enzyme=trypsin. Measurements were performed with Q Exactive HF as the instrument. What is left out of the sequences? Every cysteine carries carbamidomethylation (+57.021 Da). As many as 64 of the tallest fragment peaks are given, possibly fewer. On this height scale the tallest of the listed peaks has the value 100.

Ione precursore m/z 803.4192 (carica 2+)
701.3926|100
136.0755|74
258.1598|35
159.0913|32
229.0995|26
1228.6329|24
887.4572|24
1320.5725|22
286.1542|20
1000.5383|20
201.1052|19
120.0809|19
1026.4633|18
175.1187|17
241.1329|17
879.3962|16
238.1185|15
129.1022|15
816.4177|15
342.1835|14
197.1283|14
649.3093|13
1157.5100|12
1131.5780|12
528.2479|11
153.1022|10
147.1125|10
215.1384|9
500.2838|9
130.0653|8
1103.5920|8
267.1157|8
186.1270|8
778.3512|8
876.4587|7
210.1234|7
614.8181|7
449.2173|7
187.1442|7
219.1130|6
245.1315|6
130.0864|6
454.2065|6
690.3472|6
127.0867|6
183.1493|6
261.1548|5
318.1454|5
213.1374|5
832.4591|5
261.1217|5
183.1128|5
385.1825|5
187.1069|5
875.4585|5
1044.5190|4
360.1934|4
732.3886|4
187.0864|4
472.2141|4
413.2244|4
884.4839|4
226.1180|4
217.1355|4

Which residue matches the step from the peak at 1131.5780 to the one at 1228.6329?
Observed 97.0549, residue mass 97.0528, matched to proline (P).

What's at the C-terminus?
R (arginine).

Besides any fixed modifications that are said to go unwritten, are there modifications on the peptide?
No, none to report.

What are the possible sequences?
ITYPMLADPTGALSR
Match confidence: 0.99

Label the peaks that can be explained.
136.0755 Imm-Y | 175.1187 y(1) | 187.1442 a(2) | 197.1283 b(2)-H2O | 215.1384 b(2) | 342.1835 int. PML | 360.1934 b(3)-H2O | 528.2479 int. PMLAD | 614.8181 y(12)^2 | 701.3926 y(7) | 816.4177 y(8) | 887.4572 y(9) | 1000.5383 y(10) | 1131.5780 y(11) | 1228.6329 y(12)

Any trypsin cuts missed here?
Missed sites: 0.

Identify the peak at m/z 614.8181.
What appears at m/z 614.8181 is y(12)^2, namely the last 12 residues (PMLADPTGALSR), charge 2+.

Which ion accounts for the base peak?
The ion observed at m/z 701.3926 is y(7). It represents the last 7 residues (PTGALSR), charge 1+.

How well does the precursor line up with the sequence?
Compared with the calculated m/z (803.4189), the error amounts to +0.4 ppm.